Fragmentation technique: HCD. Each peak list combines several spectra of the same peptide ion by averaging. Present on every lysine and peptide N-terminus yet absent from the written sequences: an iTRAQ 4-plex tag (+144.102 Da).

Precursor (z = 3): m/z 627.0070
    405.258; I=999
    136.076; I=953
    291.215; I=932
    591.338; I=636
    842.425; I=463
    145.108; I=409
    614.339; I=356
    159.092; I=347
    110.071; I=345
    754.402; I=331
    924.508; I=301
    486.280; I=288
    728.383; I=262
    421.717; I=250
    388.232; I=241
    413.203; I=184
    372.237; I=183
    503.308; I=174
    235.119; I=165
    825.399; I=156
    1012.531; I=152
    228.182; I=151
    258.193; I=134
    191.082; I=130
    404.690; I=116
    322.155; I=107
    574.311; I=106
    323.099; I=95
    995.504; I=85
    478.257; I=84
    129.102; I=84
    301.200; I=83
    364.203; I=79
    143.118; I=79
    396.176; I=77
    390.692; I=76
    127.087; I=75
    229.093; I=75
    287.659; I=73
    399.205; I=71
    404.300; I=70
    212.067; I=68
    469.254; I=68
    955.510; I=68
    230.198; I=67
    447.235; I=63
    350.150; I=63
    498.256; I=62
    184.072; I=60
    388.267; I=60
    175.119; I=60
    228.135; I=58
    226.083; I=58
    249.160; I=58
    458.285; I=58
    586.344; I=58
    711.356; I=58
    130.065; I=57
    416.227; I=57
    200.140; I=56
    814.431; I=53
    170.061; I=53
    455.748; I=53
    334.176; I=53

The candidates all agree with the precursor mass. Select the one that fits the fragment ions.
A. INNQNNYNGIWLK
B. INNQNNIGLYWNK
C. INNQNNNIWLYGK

B; INNQNNIGLYWNK. Per candidate, the matched b and y ions number 9 for A, 13 for B and 8 for C.

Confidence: high
Fragment assignments: 291.215 [y1], 405.258 [y2], 591.338 [y3], 754.402 [y4], 924.508 [y6], 258.193 [b1], 372.237 [b2], 486.280 [b3], 614.339 [b4], 728.383 [b5], 842.425 [b6], 955.510 [b7], 1012.531 [b8], 388.232 [y2-NH3], 574.311 [y3-NH3], 287.659 [y3-NH3^2], 469.254 [b3-NH3], 711.356 [b5-NH3], 825.399 [b6-NH3], 995.504 [b8-NH3], 230.198 [a1], 458.285 [a3], 586.344 [a4], 814.431 [a6], 200.140 [int. NI-CO], 228.135 [int. NI], 229.093 [int. NN], 322.155 [int. YW-CO], 334.176 [int. GLY], 350.150 [int. YW], 399.205 [int. NNIG], 136.076 [imm Y], 159.092 [imm W], 145.108 [intact tag]